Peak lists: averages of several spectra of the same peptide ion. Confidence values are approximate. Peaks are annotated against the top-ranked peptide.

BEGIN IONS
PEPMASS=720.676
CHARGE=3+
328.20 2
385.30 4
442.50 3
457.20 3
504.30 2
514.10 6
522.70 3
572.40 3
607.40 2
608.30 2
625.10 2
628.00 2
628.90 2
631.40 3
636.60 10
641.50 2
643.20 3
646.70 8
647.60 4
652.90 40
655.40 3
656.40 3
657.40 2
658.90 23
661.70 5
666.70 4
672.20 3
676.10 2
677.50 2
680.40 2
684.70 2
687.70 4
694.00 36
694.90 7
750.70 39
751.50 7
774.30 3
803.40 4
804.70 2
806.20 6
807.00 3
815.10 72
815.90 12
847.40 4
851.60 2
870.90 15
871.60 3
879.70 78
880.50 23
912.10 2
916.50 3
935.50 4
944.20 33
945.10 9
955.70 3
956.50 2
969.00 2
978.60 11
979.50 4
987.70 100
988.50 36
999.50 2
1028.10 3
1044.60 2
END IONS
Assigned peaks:
m/z 656.40: y6
m/z 916.50: y8
m/z 1044.60: y9
m/z 572.40: y10²⁺
m/z 636.60: y11²⁺
m/z 694.00: y12²⁺
m/z 750.70: y13²⁺
m/z 815.10: y14²⁺
m/z 879.70: y15²⁺
m/z 944.20: y16²⁺
m/z 987.70: y17²⁺
m/z 658.90: y17³⁺
m/z 774.30: b7
m/z 978.60: y17-H2O²⁺
m/z 643.20: b6-H2O
m/z 870.90: y15-NH3²⁺ or y15-H2O²⁺
Peptide: GESEEELDQVQLM(+15.99)TLHASK
Reliability: 99%
Calculated monoisotopic mass: 2159.0052 Da; Bond coverage: 11 of 18; Protein match: ATP-dependent DNA helicase Rep (rep, P09980); Position in protein: 543-561; Taxon: Escherichia coli

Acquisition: Material from Escherichia coli was analysed. Note that fragmentation was by CID. Fragment tolerance: 0.5 m/z.